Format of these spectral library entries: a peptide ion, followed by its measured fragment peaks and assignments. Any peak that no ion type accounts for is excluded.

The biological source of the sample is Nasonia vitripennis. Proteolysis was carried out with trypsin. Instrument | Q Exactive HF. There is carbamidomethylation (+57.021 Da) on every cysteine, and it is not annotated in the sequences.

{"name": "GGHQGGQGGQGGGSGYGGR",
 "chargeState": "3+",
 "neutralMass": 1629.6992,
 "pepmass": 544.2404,
 "peakList": [[115.051, 1125, "b2"], [136.076, 645, "imm Y"], [158.093, 296, "y1-NH3"], [175.119, 837, "y1"], [186.087, 1338, "internal-QG"], [226.616, 244, "y4 2+"], [243.109, 670, "internal-QGG"], [252.109, 720, "b3"], [266.125, 240, "internal-HQ"], [289.161, 2156, "y3"], [298.643, 254, "y6 2+"], [300.129, 211, "internal-GGQG"], [318.148, 266, "y7-H2O 2+"], [331.637, 303, "b8-NH3 2+"], [346.657, 247, "y8-H2O 2+"], [359.654, 219, "b9-H2O 2+"], [360.150, 804, "b9-NH3 2+"], [368.661, 297, "b9 2+"], [380.166, 994, "b4"], [423.684, 219, "b10-H2O 2+"], [437.188, 771, "b5"], [439.197, 1224, "y10-H2O 2+"], [452.230, 1181, "y4"], [452.687, 272, "b11-NH3 2+"], [494.210, 630, "b6"], [509.246, 4458, "y5"], [538.567, 218, "p-NH3 3+"], [596.280, 2041, "y6"], [622.268, 2371, "b7"], [653.301, 2639, "y7"], [661.286, 229, "b8-H2O"], [662.258, 235, "b8-NH3"], [679.292, 1140, "b8"], [692.310, 252, "y8-H2O"], [710.323, 4626, "y8"], [719.283, 592, "b9-NH3"], [736.314, 2367, "b9"], [749.327, 266, "y9-H2O"], [750.321, 595, "y9-NH3"], [767.344, 10000, "y9"], [864.368, 722, "b10"], [878.372, 990, "y10-NH3"], [895.403, 236, "y10"]]}
Confidence: near certain

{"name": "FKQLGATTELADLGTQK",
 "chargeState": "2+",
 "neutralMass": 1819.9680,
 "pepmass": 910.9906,
 "peakList": [[129.102, 10000, "y1-H2O"], [130.087, 1352, "y1-NH3"], [147.113, 2393, "y1"], [242.150, 1583, "internal-QL"], [275.171, 1169, "y2"], [276.170, 6013, "b2"], [286.137, 1514, "internal-DLG"], [314.172, 1081, "internal-ELA"], [376.221, 1067, "y3"], [404.228, 5816, "b3"], [433.240, 2576, "y4"], [517.313, 2355, "b4"], [546.323, 5324, "y5"], [643.342, 1401, "y6-H2O"], [645.371, 2131, "b6"], [661.349, 2861, "y6"], [732.388, 2253, "y7"], [746.415, 1140, "b7"], [764.410, 1850, "y15-H2O 2+"], [837.459, 1777, "y16 2+"], [902.480, 2982, "p-NH3 2+"], [974.517, 1871, "y9"], [1075.560, 3201, "y10"], [1176.609, 5039, "y11"], [1247.647, 2520, "y12"], [1275.655, 1284, "b12"], [1304.666, 9912, "y13"], [1417.750, 5059, "y14"], [1528.789, 2189, "b15-H2O"], [1545.807, 2279, "y15"]]}
Confidence: near certain